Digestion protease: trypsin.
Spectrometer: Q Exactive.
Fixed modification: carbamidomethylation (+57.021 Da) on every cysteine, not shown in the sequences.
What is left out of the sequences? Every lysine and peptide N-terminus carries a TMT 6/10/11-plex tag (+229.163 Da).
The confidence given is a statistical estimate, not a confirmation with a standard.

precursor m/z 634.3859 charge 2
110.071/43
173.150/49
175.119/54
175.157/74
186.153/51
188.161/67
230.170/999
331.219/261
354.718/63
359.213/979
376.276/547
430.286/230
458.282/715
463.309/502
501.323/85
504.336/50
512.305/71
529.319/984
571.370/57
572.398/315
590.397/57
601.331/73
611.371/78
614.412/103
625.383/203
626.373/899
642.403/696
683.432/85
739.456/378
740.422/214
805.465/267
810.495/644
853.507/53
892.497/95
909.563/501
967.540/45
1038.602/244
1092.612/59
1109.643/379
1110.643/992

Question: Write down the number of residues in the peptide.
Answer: Length: 7 residues.

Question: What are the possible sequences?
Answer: EVAIYSK
Conf.: almost certain, 99%

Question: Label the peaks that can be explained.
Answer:
  230.170 intact tag
  331.219 a1
  359.213 b1
  376.276 y1
  430.286 a2
  458.282 b2
  463.309 y2
  501.323 a3
  529.319 b3
  614.412 a4
  625.383 precursor-H2O^2
  626.373 y3
  642.403 b4
  739.456 y4
  805.465 b5
  810.495 y5
  892.497 b6
  909.563 y6

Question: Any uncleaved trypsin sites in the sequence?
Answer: Zero missed sites.

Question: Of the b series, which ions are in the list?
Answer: b1, b2, b3, b4, b5 and b6.